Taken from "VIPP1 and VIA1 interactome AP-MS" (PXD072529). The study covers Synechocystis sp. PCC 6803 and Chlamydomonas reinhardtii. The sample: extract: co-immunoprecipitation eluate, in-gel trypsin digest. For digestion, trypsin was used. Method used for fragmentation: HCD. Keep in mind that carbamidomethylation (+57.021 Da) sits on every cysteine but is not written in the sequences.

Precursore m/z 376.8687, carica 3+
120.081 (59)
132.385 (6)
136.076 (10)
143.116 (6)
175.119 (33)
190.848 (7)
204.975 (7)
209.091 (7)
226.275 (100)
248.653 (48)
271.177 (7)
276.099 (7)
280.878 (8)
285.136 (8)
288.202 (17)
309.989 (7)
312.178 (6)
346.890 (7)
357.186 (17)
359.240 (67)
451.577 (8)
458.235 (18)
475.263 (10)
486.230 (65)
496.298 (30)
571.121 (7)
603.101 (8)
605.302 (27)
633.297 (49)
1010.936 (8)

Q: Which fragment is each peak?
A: 175.119 (y1 +R) | 288.202 (y2 +L) | 359.240 (y3 +A) | 496.298 (y4 +H) | 248.653 (y4++) | 357.186 (b3 +REA) | 486.230 (b4 +E) | 633.297 (b5 +F) | 271.177 (y2-NH3) | 458.235 (a4) | 605.302 (a5) | 285.136 (int FH) | 120.081 (imm F)

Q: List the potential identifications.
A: REAEFHALR (99%)

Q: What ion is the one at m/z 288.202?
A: The peak at m/z 288.202 is y2: the last 2 residues (LR), charge 1+.